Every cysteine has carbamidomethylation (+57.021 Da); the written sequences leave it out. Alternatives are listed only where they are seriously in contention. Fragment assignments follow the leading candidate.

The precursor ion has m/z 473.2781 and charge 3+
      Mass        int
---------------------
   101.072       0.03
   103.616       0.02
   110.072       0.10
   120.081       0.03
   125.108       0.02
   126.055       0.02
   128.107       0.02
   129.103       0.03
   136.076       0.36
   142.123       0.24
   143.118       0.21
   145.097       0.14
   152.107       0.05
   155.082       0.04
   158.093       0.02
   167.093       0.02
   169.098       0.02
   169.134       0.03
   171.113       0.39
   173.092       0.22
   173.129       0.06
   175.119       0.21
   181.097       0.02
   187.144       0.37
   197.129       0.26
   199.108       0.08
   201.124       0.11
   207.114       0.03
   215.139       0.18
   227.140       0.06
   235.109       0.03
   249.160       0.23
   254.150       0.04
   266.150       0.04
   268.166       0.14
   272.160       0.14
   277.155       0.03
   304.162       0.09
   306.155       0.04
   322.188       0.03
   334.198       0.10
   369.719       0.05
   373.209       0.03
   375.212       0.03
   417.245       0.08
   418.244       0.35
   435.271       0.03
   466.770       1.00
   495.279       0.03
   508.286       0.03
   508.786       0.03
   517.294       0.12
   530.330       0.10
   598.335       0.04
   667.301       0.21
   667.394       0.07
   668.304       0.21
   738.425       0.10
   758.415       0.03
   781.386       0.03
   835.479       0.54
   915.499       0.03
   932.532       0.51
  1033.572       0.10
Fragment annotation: y1 +R 175.119; y2 +E 304.162; y3 +I 417.245; y4 +L 530.330; y5 +H 667.394; y5^2 334.198; y6 +A 738.425; y6^2 369.719; y7 +P 835.479; y7^2 418.244; y8 +P 932.532; y8^2 466.770; y9 +T 1033.572; y9^2 517.294; b2 +IT 215.139; y1-NH3 158.093; y8-NH3 915.499; y9-H2O^2 508.286; y9-NH3^2 508.786; b2-H2O 197.129; b3-H2O 268.166; a2 187.144; internal-AV-CO 143.118; internal-TA-CO 145.097; internal-TA-H2O 155.082; internal-PA 169.098; internal-AV 171.113; internal-TA 173.092; internal-VT-CO 173.129; internal-TP-H2O 181.097; internal-TP 199.108; internal-VT 201.124; internal-TAV-H2O 254.150; internal-PPA 266.150; internal-TAV 272.160; internal-PAH 306.155; internal-AHL 322.188; internal-TAVT 373.209; internal-AHLI 435.271; immonium H 110.072
Rank 1: ITAVTPPAHLIER
Reliability: 99%
Chemical formula: C64H108N18O18; Precursor error: +2.5 ppm; Bonds covered: 10 of 12; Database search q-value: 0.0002; Residues the ladder does not order: I1-T2, A3-V4

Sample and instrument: The sample originates from Sus scrofa domesticus. Porcine hearts decellularized and processed to ECM hydrogel; bottom-up proteomics digestion; LC-MS/MS on Q Exactive HF. Sample conditions: material: decellularized heart extracellular matrix hydrogel. For digestion, trypsin was used. The fragmentation method was HCD, and the measurements were made on Q Exactive HF.